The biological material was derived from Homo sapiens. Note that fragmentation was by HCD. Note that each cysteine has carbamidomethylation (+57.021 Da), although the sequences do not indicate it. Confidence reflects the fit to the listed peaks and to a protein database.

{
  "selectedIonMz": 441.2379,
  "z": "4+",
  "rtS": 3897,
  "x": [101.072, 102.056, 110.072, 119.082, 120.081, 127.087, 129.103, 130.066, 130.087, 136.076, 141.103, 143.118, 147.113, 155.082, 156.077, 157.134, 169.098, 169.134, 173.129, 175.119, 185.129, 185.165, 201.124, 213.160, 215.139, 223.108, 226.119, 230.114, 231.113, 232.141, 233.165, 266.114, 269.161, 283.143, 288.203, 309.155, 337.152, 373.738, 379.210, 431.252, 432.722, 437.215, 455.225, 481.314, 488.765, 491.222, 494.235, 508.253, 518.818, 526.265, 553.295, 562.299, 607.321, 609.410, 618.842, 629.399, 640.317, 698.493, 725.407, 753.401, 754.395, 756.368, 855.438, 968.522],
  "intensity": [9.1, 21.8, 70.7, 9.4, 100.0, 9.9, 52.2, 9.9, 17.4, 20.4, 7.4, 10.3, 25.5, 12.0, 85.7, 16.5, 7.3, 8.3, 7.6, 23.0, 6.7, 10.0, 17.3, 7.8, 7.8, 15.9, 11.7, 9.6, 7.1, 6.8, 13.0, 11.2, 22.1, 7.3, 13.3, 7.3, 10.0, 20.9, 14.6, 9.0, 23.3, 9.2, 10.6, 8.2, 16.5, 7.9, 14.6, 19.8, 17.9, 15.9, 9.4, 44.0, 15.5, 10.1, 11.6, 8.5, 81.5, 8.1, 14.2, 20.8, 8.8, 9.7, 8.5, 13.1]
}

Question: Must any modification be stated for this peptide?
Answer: No, there is none to report.

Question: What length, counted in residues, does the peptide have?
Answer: 16 residues.

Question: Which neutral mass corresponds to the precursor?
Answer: 1760.922 Da, obtained as 4 × (m/z − 1.00728).

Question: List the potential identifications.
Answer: TQGPAALFDDHKLVLH
Confidence in the match: confident

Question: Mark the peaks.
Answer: 156.077: y1, 269.161: y2, 481.314: y4, 609.410: y5, 373.738: y6++, 431.252: y7++, 488.765: y8++, 562.299: y9++, 618.842: y10++, 230.114: b2, 455.225: b5, 526.265: b6, 553.295: y9-H2O++, 437.215: b5-H2O, 508.253: b6-H2O, 127.087: GP-CO internal, 141.103: PA-CO internal, 155.082: GP internal, 157.134: AL-CO internal, 169.098: PA internal, 185.129: AL internal, 185.165: LV-CO internal, 213.160: LV internal, 226.119: GPA internal, 283.143: QGP internal, 101.072: imm(Q), 110.072: imm(H), 120.081: imm(F)